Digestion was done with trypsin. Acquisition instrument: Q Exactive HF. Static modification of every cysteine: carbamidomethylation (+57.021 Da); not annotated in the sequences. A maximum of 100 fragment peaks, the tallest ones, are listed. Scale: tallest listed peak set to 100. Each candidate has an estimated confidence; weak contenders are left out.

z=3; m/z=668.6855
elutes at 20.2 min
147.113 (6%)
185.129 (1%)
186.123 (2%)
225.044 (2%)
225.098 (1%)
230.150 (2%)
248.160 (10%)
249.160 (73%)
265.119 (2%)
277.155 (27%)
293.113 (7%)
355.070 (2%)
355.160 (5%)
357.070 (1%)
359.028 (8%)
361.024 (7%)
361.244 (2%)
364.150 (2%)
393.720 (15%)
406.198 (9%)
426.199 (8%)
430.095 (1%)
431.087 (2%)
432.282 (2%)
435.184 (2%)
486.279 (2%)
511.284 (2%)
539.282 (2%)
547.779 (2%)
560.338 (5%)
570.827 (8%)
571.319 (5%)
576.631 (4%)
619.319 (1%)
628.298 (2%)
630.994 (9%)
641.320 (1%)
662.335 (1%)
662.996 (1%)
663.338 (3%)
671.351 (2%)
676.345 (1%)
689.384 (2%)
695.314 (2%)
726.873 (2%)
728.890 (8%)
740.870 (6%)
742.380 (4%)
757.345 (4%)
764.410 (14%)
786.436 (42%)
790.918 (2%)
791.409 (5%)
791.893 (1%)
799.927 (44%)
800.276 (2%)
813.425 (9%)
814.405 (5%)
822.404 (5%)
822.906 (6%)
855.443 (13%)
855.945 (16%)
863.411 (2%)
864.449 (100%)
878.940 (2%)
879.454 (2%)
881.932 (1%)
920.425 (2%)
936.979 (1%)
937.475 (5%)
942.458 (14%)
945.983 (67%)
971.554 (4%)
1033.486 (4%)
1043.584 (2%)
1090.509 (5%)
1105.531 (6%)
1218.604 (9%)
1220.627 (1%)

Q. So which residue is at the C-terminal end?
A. K, that is, lysine.

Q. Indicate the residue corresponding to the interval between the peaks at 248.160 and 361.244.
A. Peak-to-peak difference 113.084; matches leucine or isoleucine (L/I), residue mass 113.084.

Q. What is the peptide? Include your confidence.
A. IYEAAAREEGKPEQAITK
Assignment confidence: 99%

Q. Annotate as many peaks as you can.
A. 147.11 y1, 185.13 internal-AI, 186.12 internal-GK, 230.15 y2-H2O, 248.16 y2, 249.16 a2, 265.12 internal-YE-CO, 277.16 b2, 293.11 internal-YE, 355.16 internal-PEQ, 361.24 y3, 364.15 internal-YEA, 393.72 y7++, 406.20 b3, 426.20 internal-PEQA, 432.28 y4, 435.18 internal-YEAA, 486.28 y9++, 539.28 internal-PEQAI, 560.34 y5, 576.63 y16+++, 630.99 y17+++, 689.38 y6, 728.89 y13++, 764.41 y14++, 786.44 y7, 790.92 y15-H2O++, 791.41 y15-NH3++, 799.93 y15++, 822.40 b15++, 822.91 b15++ isotope, 855.44 y16-H2O++, 855.95 y16-NH3++, 864.45 y16++, 878.94 b16++, 936.98 y17-H2O++, 937.48 y17-NH3++, 945.98 y17++, 971.55 y9, 1033.49 b9, 1090.51 b10, 1218.60 b11